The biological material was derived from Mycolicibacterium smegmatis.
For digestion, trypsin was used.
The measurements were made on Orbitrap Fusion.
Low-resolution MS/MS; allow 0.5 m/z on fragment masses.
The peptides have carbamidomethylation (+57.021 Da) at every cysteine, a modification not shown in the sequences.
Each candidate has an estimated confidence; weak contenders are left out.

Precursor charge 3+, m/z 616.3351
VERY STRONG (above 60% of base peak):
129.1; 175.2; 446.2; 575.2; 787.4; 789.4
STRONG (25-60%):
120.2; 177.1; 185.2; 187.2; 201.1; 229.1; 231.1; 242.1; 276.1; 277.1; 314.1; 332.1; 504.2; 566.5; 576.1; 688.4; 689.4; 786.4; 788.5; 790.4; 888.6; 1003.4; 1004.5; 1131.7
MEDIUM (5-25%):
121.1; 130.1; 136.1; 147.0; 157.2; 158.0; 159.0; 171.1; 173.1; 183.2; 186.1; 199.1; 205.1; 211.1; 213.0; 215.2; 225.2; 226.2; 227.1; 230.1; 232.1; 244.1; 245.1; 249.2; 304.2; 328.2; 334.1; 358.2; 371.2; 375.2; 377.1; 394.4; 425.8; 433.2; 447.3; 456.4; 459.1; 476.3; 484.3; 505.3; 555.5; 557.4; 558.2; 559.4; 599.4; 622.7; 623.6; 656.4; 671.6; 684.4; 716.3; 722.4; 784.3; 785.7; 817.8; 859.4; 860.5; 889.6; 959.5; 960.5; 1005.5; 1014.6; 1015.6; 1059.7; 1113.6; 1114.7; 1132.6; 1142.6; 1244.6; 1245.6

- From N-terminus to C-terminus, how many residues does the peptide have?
  Number of residues: 17.

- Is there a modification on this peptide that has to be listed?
  None.

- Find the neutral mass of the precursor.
  1845.983 Da, the result of (m/z minus 1.00728) times 3.

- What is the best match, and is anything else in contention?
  {"AGFEVVLKDVTLEAAER": 0.99}

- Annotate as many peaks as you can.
  175.2 y1 | 304.2 y2 | 375.2 y3 | 446.2 y4 | 575.2 y5 | 688.4 y6 | 789.4 y7 | 1003.4 y9 | 1131.7 y10 | 566.5 y10++ | 1244.6 y11 | 722.4 y13++ | 786.4 y14++ | 888.6 y16++ | 129.1 b2 | 276.1 b3 | 504.2 b5 | 716.3 b7 | 959.5 b9 | 358.2 y3-NH3 | 120.2 immonium F | 447.3 y4 isotope | 790.4 y7 isotope | 1004.5 y9 isotope | 1132.6 y10 isotope | 1245.6 y11 isotope